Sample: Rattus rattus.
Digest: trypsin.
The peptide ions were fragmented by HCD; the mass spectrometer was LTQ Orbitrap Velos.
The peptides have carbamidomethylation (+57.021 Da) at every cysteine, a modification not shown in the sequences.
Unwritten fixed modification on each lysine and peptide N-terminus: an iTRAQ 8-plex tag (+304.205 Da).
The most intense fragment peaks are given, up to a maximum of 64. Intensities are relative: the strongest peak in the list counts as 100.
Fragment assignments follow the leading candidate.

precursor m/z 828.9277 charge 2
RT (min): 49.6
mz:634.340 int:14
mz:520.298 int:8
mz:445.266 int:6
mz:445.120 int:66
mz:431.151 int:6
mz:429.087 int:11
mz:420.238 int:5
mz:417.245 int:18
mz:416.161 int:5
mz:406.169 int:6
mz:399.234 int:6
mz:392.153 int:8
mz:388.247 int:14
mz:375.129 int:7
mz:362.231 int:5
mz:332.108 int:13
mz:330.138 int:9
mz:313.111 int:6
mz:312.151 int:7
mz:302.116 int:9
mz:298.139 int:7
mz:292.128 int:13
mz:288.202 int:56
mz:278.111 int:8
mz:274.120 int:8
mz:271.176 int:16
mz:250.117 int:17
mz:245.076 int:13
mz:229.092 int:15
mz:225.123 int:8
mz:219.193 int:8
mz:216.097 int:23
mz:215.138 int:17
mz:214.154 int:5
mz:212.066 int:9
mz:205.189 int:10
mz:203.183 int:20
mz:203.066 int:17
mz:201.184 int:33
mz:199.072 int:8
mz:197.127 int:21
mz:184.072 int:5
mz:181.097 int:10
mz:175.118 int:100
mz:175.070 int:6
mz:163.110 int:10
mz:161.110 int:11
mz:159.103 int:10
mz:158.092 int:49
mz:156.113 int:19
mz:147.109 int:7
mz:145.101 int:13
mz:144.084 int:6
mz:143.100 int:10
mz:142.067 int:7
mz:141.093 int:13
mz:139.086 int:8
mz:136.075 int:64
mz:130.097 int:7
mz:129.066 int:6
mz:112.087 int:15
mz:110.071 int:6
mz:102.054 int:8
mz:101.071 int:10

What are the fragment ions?
101.071 [immonium Q], 102.054 [immonium E], 112.087 [immonium R-NH3], 136.075 [immonium Y], 158.092 [y1-NH3], 175.118 [y1], 271.176 [y2-NH3], 288.202 [y2], 332.108 [int(SDE)], 392.153 [int(NNY)], 399.234 [y3-H2O], 406.169 [int(NYQ)], 417.245 [y3], 520.298 [b2], 634.340 [b3]

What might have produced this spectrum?
1) TNNYQLSDELR (secure)

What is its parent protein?
GRIP1-associated protein 1 (Gripap1, Q9JHZ4, Rattus norvegicus), residues 22 to 32.

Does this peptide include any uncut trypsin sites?
Count: 0.

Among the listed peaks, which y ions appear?
y1, y2 and y3.

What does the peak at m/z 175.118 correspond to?
The ion at m/z 175.118 is y1, corresponding to the last residue (R), charge 1+.